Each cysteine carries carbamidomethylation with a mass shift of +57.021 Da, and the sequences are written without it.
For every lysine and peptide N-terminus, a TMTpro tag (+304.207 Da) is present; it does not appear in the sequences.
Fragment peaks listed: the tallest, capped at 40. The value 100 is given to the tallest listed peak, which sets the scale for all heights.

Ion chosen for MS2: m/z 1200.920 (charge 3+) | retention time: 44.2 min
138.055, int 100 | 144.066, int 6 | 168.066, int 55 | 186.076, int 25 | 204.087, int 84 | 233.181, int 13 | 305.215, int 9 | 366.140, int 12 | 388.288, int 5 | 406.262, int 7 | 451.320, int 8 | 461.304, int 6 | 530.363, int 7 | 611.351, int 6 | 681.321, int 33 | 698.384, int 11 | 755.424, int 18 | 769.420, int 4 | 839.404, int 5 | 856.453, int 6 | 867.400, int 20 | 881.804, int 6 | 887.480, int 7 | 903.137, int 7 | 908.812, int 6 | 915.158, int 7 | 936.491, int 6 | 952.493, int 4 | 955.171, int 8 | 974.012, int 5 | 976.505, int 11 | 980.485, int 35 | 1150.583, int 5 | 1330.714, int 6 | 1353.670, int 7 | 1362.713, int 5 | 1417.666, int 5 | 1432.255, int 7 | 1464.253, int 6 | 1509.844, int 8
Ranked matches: unidentified
Measured neutral mass: 3599.738 Da

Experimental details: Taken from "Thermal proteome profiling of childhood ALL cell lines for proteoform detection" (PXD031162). Species sampled: Homo sapiens. Sample conditions: material: cells; health: childhood B cell precursor acute lymphoblastic leukemia; extract: soluble protein after heat treatment; fraction: 55. Peptides were produced with trypsin as the protease. Instrument and fragmentation method: Q Exactive HF, HCD.